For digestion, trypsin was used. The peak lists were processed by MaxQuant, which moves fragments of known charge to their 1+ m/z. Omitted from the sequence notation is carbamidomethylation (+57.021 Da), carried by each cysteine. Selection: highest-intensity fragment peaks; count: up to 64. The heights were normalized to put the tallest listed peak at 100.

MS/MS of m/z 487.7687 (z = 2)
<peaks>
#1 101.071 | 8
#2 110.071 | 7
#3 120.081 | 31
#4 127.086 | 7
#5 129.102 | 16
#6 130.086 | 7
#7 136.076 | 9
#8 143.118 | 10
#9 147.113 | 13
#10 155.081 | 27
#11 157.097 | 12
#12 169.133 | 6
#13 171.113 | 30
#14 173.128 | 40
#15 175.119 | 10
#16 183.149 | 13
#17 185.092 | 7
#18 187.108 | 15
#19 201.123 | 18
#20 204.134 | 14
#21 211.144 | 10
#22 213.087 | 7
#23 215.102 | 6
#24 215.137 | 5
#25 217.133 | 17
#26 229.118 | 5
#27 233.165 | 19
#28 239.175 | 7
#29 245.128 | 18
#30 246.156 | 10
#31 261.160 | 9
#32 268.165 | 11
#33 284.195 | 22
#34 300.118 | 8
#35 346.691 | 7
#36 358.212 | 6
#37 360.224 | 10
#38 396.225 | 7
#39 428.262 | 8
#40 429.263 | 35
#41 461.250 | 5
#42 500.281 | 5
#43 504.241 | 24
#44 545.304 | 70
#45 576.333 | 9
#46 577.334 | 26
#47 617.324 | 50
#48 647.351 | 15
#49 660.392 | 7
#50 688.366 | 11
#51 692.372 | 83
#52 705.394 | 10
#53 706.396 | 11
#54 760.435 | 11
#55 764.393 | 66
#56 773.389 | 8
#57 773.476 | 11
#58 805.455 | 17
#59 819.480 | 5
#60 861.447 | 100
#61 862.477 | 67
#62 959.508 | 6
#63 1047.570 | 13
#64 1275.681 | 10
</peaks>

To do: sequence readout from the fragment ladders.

Precursor at m/z 487.7687 and 2+, hence neutral mass 973.523 Da.

y series, reading in from the C-terminus, initial value water plus a proton (19.018):
y1 175.119: +156.101 = R
y2 246.156: +71.037 = A
y4 504.241: +258.085 = possibly E + E
y5 617.324: +113.083 = L/I
y6 764.393: +147.069 = F
y7 861.447: +97.054 = P
Interval from the last y ion to the full peptide (MH+): 113.08 = L/I

We read the b series from the N-terminus, starting from a proton (1.007):
b2 211.144: +210.137 = possibly L/I + P (order not shown)
b3 358.212: +147.068 = F

Together the steps give LPFL{258.085}AR, with each open stretch written as its mass. Leu and Ile weigh the same, so both are written L.

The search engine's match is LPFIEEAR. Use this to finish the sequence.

EE accounts for the 258.085 gap (calc. 258.085).
The whole peptide comes to 973.523 Da, against 973.523 measured.

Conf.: 0.99
Assigned peaks: imm(F) (120.081); y1 (175.119); a2 (183.149); b2 (211.144); y2 (246.156); b3 (358.212); y4 (504.241); y5 (617.324); y6 (764.393); y7 (861.447)